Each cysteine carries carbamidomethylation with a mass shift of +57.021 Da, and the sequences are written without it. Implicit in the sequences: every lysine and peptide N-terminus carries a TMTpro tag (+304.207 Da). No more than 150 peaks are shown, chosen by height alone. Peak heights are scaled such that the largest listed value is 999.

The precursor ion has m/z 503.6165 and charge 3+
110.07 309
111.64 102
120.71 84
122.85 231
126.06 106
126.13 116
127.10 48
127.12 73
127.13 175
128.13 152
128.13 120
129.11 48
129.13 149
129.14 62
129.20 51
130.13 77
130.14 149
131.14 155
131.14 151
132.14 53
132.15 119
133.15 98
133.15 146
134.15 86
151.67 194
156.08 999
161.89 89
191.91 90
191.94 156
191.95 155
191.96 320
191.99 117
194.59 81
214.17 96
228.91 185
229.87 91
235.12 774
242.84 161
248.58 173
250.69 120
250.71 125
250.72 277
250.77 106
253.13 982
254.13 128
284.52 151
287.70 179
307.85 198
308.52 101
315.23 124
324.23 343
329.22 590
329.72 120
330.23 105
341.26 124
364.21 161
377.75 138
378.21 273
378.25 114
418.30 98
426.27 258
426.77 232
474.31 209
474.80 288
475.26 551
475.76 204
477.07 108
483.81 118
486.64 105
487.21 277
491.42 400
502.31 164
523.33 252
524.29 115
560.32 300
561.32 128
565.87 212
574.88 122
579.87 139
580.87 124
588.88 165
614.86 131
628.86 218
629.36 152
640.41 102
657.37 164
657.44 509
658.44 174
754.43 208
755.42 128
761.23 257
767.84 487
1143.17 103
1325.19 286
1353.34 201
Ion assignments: 110.07: imm. H; 126.13: reporter ion; 127.12: reporter ion; 127.13: reporter ion; 128.13: reporter ion; 128.13: reporter ion; 129.13: reporter ion; 129.14: reporter ion; 130.13: reporter ion; 130.14: reporter ion; 131.14: reporter ion; 131.14: reporter ion; 132.14: reporter ion; 132.15: reporter ion; 133.15: reporter ion; 133.15: reporter ion; 134.15: reporter ion; 156.08: y1; 235.12: y2-H2O; 253.13: y2; 254.13: y2 iso1; 287.70: b2²⁺; 329.22: b3-H3PO4²⁺; 329.72: b3-H3PO4²⁺ iso1; 377.75: b4-H3PO4²⁺; 378.21: b3²⁺; 378.25: b4-H3PO4²⁺ iso1; 418.30: b1; 426.27: b5-H3PO4²⁺; 426.77: b5-H3PO4²⁺ iso1; 474.80: b6-H3PO4²⁺; 475.26: b5²⁺; 475.76: b5²⁺ iso1; 523.33: b7-H3PO4²⁺; 560.32: y5; 561.32: y5 iso1; 579.87: b8-H3PO4²⁺; 628.86: b8²⁺; 629.36: b8²⁺ iso1; 657.37: y6; 657.44: b3-H3PO4; 658.44: b3-H3PO4 iso1; 754.43: y7; 755.42: b3
Sequence: LRT[Phospho]PPPPLPH (prob. 0.99)
Mass error: +2.6 ppm
Explained intensity: 56%
Source protein: Teneurin-4 (Tenm4, Q3UHK6)
Position in protein: 176-185
Neutral mass: 1507.828 Da

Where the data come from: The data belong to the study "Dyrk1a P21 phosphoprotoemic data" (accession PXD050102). Sampled organism(s): Mus musculus. Whole brains snap-frozen, trypsin-digested, fractionated by solid-phase extraction; phosphopeptides enriched by site-specific antibody immunoaffinity (protein A beads); LC-MS/MS on Orbitrap Fusion. Conditions of this sample: material: whole brain; time: postnatal day 21; extract: phosphopeptide immunoaffinity enrichment. Protease used: trypsin. Fragmentation was carried out by HCD, with Orbitrap Fusion as the instrument.